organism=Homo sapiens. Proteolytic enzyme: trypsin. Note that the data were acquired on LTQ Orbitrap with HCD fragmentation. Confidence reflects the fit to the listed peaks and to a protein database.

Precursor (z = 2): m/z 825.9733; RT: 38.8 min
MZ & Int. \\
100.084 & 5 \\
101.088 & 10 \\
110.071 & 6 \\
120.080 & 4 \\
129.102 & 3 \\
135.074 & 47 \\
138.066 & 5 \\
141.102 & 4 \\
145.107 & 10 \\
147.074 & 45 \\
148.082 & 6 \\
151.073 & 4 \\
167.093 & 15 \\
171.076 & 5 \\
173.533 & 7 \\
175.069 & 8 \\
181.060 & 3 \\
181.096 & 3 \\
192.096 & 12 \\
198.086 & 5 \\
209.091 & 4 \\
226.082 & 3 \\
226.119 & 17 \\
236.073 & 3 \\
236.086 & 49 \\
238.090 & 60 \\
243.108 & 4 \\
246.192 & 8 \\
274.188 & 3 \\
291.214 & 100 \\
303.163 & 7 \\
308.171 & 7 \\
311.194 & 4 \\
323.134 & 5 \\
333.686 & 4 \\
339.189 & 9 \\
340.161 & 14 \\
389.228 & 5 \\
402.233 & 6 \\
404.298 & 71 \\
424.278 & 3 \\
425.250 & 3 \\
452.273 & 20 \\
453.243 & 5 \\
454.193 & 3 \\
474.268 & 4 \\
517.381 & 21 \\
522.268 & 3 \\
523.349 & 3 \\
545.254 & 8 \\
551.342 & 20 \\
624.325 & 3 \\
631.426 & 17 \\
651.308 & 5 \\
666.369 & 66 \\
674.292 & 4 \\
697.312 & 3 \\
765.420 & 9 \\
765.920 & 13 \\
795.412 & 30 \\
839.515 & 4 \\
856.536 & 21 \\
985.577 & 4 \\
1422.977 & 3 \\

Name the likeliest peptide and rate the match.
{"[iTRAQ4plex]-H[Carbamidomethyl]LVDEPQNLIK[iTRAQ4plex]": 0.90}

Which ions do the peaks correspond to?
110.071 (imm(H)); 145.107 (intact tag); 226.119 (PQ internal); 243.108 (QN internal); 274.188 (y1-NH3); 291.214 (y1); 311.194 (a1); 339.189 (b1); 340.161 (PQN internal); 404.298 (y2); 424.278 (a2); 452.273 (b2); 453.243 (PQNL internal); 517.381 (y3); 523.349 (a3); 551.342 (b3); 624.325 (b9²⁺); 631.426 (y4); 666.369 (b4); 795.412 (b5); 839.515 (y6-NH3); 856.536 (y6); 985.577 (y7)

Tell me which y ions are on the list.
y1, y2, y3, y4, y6 and y7.

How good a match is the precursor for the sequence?
The error is -1.4 ppm relative to the theoretical m/z of 825.9745.

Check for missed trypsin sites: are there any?
No missed cleavages.